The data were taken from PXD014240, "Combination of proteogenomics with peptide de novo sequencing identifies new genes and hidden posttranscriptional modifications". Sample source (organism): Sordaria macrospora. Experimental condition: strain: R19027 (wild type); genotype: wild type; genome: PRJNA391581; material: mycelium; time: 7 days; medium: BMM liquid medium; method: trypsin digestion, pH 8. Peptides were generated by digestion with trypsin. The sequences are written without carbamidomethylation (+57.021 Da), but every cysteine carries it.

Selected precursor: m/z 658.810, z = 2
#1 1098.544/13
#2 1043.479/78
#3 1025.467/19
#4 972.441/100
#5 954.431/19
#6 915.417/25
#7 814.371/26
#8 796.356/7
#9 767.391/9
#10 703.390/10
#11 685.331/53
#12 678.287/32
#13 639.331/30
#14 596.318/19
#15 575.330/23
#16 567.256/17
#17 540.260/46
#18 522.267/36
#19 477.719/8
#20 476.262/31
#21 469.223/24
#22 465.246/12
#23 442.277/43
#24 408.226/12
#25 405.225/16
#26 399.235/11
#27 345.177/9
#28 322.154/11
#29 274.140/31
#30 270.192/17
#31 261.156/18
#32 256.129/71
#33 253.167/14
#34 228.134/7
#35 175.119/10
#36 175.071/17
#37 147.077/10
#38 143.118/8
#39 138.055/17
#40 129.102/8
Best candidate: SSVAGTEYGGFGGK
ID confidence: 99%
Modified residues: none
Formula: C57H85N15O21
Monoisotopic mass: 1315.6044 Da
Cleavages seen: 10 of 13
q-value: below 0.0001
Measured neutral mass: 1315.605 Da
Peak assignments: y3 (261.156), y4 (408.226), y5 (465.246), y6 (522.267), y7 (685.331), y8 (814.371), y9 (915.417), y10 (972.441), y11 (1043.479), b2 (175.071), b3 (274.140), b4 (345.177), y1-H2O (129.102), y8-H2O (796.356), y10-H2O (954.431), y10-H2O++ (477.719), y11-H2O (1025.467), b3-H2O (256.129), a2 (147.077), int VAG (228.134)